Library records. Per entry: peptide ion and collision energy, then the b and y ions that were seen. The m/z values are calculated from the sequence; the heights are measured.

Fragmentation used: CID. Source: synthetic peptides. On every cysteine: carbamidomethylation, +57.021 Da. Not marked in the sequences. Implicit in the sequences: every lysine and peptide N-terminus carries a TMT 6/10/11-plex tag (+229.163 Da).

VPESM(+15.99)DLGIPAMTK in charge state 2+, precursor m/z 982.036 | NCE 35
(776.454,100) "y5"
(1634.833,69) "y13"
(329.239,44) "b1"
(817.920,44) "y13++"
(1059.643,38) "y8"
(1187.618,38) "b9"
(904.428,31) "b6"
(889.538,19) "y6"
(376.276,12) "y1"
(477.323,12) "y2"
(555.334,12) "b3"
(946.559,12) "y7"
(608.364,6) "y3"
(1408.738,6) "y11"

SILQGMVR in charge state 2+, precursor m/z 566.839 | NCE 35
(859.491,100) "b6"
(728.450,78) "b5"
(958.559,54) "b7"
(703.392,52) "y6"
(430.286,43) "b2"
(671.429,43) "b4"
(543.370,42) "b3"
(317.202,40) "b1"
(816.476,38) "y7"
(175.119,25) "y1"
(462.249,18) "y4"
(590.308,18) "y5"
(231.628,3) "y4++"
(274.187,3) "y2"
(405.228,3) "y3"

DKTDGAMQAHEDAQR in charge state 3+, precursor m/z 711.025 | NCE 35
(459.768,100) "b4++"
(879.430,85) "b12++"
(653.347,55) "b8++"
(688.866,50) "b9++"
(702.455,50) "b2"
(374.215,40) "y3"
(1213.538,40) "y11"
(589.318,30) "b7++"
(755.343,25) "y6"
(607.273,20) "y11++"
(618.284,20) "y5"
(821.917,20) "b11++"
(893.939,20) "y14++"
(918.530,20) "b4"
(978.978,20) "b14++"
(489.242,15) "y4"
(523.798,15) "b6++"
(757.395,15) "b10++"
(826.380,15) "y7"
(345.197,10) "b1"
(488.279,10) "b5++"
(914.949,10) "b13++"
(954.439,10) "y8"
(303.178,5) "y2"
(543.243,5) "y9++"
(664.786,5) "y12++"
(975.551,5) "b5"
(1046.588,5) "b6"
(1085.479,5) "y9"

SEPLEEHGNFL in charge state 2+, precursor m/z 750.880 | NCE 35
(685.333,100) "b10++"
(611.799,46) "b9++"
(914.467,25) "b6"
(785.424,22) "b5"
(526.267,19) "b7++"
(554.777,16) "b8++"
(587.294,11) "y5"
(1051.526,10) "b7"
(446.245,9) "b2"
(1055.516,7) "y9"
(656.382,6) "b4"
(716.336,4) "y6"
(845.379,2) "y7"
(1108.547,2) "b8"
(317.202,1) "b1"

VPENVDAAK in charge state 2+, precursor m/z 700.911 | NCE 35
(1072.584,100) "y8"
(329.239,33) "b1"
(518.350,33) "y3"
(883.472,25) "b6"
(376.276,8) "y1"
(555.334,8) "b3"
(633.377,8) "y4"
(846.488,8) "y6"
(536.795,7) "y8++"
(447.313,5) "y2"
(669.377,3) "b4"
(732.445,3) "y5"
(768.445,3) "b5"
(1025.547,3) "b8"
(954.509,2) "b7"
(975.531,1) "y7"

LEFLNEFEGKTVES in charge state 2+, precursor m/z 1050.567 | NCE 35
(998.046,100) "b13++"
(849.488,37) "y6"
(472.297,28) "b2"
(975.535,22) "b6"
(619.365,21) "b3"
(846.492,19) "b5"
(1125.599,18) "y8"
(732.449,17) "b4"
(1251.646,17) "b8"
(978.531,13) "y7"
(1368.684,12) "y10"
(343.254,9) "b1"
(833.466,9) "b10++"
(1254.641,9) "y9"
(1122.603,7) "b7"
(1481.769,7) "y11"
(1628.837,7) "y12"
(883.990,5) "b11++"
(792.466,4) "y5"
(1757.880,4) "y13"
(1308.667,3) "b9"
(489.769,2) "y7++"
(741.388,2) "y11++"
(814.922,2) "y12++"
(627.824,1) "y9++"
(879.443,1) "y13++"
(1766.973,1) "b11"

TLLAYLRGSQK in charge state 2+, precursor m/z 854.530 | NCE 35
(804.489,100) "y5"
(648.388,73) "y4"
(666.896,73) "b10++"
(1151.673,59) "y8"
(376.276,58) "y1"
(628.423,53) "b4"
(791.486,53) "b5"
(557.386,52) "b3"
(444.302,45) "b2"
(1080.636,39) "y7"
(1060.672,36) "b7"
(1264.757,36) "y9"
(1332.784,30) "b10"
(1377.842,27) "y10"
(331.218,26) "b1"
(904.570,23) "b6"
(917.573,21) "y6"
(1204.725,15) "b9"
(530.839,11) "b7++"
(576.340,9) "y8++"
(591.366,9) "y3"
(504.334,8) "y2"
(540.822,8) "y7++"
(689.424,8) "y10++"
(559.350,6) "b8++"
(1117.693,5) "b8"
(402.748,3) "y5++"
(602.866,3) "b9++"

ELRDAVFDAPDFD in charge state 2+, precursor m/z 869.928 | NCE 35
(588.317,100) "b8++"
(729.875,54) "b11++"
(803.409,39) "b12++"
(1175.626,32) "b8"
(623.835,19) "b9++"
(1246.663,14) "b9"
(493.193,12) "y4"
(564.230,12) "y5"
(743.425,12) "b4"
(826.325,8) "y7"
(913.530,7) "b6"
(814.462,6) "b5"
(628.398,5) "b3"
(530.803,4) "b7++"
(672.361,4) "b10++"
(1060.599,4) "b7"
(359.213,3) "b1"
(634.283,3) "y11++"
(281.113,2) "y2"
(457.269,2) "b6++"
(996.431,2) "y9"
(1380.643,2) "y12"
(690.825,1) "y12++"